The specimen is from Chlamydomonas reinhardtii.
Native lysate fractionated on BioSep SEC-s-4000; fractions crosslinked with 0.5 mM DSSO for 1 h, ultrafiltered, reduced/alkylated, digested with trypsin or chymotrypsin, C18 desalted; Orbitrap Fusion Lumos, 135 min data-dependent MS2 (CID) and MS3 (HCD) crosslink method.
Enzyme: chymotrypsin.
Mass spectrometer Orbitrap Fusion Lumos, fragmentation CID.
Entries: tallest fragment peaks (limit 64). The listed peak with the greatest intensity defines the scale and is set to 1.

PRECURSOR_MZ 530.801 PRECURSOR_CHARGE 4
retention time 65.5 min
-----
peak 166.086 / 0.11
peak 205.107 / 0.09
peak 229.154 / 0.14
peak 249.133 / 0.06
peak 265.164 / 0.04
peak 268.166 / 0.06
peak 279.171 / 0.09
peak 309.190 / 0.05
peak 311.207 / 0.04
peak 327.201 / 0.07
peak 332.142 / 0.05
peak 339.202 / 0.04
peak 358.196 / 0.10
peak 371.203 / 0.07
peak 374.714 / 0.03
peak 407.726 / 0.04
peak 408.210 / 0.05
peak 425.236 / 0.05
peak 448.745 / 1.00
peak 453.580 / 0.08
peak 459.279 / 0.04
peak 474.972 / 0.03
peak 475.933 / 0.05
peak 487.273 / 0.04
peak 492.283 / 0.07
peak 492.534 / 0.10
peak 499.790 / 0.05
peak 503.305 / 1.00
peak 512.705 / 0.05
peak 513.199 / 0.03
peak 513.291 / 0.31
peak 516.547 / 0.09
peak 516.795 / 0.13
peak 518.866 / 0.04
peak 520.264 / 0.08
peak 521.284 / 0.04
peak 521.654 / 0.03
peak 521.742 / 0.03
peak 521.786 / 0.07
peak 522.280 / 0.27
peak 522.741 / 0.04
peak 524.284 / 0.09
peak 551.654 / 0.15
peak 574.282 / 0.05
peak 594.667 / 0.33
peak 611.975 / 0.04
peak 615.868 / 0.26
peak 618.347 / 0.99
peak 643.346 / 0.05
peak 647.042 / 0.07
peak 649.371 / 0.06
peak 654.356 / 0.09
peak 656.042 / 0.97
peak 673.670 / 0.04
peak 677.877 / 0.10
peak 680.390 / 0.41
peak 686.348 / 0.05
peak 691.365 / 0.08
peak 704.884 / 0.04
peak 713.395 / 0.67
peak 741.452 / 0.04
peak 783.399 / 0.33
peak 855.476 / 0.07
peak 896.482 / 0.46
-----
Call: GPLAEAVARELAKKGYGKVY - 90%
Modifications: none
Bond coverage: 8 of 19
Precursor neutral mass: 2119.175 Da
Interpreted peaks: 686.348 is y6, 407.726 is y7 2+, 551.654 is y15 3+, 594.667 is y16 3+, 618.347 is y17 3+, 656.042 is y18 3+, 492.283 is y18 4+, 516.547 is y19 4+, 268.166 is b3, 339.202 is b4, 647.042 is b19 3+, 311.207 is a4, 492.534 is y18 4+ 13C, 516.795 is y19 4+ 13C